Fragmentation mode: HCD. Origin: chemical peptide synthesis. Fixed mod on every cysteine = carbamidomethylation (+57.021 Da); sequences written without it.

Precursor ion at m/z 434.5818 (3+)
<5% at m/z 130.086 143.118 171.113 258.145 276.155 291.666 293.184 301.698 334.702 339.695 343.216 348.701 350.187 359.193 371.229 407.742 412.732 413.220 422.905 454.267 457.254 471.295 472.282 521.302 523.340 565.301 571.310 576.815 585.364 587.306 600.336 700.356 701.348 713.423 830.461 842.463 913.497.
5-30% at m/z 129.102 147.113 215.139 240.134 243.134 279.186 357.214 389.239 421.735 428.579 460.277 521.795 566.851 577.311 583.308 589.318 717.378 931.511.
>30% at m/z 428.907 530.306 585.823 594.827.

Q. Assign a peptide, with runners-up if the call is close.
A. LEKTLQEALEK (near certain)

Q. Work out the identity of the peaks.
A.
y1: 147.113
y2: 276.155
y3: 389.239
y4: 460.277
y5: 589.318
y6: 717.378
y6^2: 359.193
y7: 830.461
y8: 931.511
y9^2: 530.306
y10^2: 594.827
b2: 243.134
b3: 371.229
b4: 472.282
b5: 585.364
b5^2: 293.184
b6: 713.423
b6^2: 357.214
b7: 842.463
b7^2: 421.735
b8: 913.497
b8^2: 457.254
y1-18: 129.102
y1-17: 130.086
y2-18: 258.145
y5-18: 571.310
y6-17: 700.356
y6-18^2: 350.187
y9-18^2: 521.302
y9-17^2: 521.795
y10-18^2: 585.823
b4-18: 454.267
b6-17^2: 348.701
b7-18^2: 412.732
b7-17^2: 413.220
a2: 215.139
precursor-18^3: 428.579
precursor-17^3: 428.907
internal KTLQ: 471.295

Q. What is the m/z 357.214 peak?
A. Peak m/z 357.214 -> b6^2: the first 6 residues (LEKTLQ), charge 2+.